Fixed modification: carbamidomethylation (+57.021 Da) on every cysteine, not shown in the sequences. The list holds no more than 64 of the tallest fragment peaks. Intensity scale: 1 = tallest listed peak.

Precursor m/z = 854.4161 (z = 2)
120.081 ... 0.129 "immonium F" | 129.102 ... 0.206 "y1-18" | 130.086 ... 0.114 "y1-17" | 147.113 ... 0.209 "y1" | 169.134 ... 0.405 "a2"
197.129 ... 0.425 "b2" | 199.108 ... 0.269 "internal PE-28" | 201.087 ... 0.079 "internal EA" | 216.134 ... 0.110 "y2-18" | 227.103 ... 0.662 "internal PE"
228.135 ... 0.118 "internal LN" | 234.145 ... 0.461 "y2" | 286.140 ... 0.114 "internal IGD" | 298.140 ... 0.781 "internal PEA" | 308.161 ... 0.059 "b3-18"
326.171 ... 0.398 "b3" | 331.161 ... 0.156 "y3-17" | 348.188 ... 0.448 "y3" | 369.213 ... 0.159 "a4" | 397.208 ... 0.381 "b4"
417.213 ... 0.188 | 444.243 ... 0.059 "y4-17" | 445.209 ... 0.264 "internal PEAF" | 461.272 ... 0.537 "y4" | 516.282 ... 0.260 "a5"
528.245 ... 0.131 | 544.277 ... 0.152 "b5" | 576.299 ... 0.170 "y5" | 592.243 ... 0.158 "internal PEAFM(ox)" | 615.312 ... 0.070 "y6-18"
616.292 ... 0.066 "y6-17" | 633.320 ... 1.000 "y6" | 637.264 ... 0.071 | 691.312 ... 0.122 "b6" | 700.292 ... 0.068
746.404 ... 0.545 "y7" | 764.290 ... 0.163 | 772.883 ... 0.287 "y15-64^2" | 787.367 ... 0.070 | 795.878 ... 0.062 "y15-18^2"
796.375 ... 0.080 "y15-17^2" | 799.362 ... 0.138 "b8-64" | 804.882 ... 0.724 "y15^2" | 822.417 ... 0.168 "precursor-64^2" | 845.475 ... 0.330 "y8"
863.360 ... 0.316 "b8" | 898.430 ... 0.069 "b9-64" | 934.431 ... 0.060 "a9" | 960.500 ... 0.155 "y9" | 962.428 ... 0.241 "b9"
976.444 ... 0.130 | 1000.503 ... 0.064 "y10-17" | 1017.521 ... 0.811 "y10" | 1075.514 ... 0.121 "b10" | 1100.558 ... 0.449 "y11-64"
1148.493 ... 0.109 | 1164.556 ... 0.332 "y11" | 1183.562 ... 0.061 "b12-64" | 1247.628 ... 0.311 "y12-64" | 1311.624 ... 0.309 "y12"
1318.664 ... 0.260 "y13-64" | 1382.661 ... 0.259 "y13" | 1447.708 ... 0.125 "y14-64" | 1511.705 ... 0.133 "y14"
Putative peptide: VPEAFM(ox)GDVIGDLNSK
Confidence: 99%
Mods: oxidation on M6
Formula: C74H118N18O26S
Protein's organism: Dehalobacter restrictus
Order taken from the database: none

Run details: The sample is from Dehalobacter restrictus. Enzyme used for proteolysis: trypsin. Mass spectrometer: Orbitrap Exploris 480. Fragmentation method: HCD.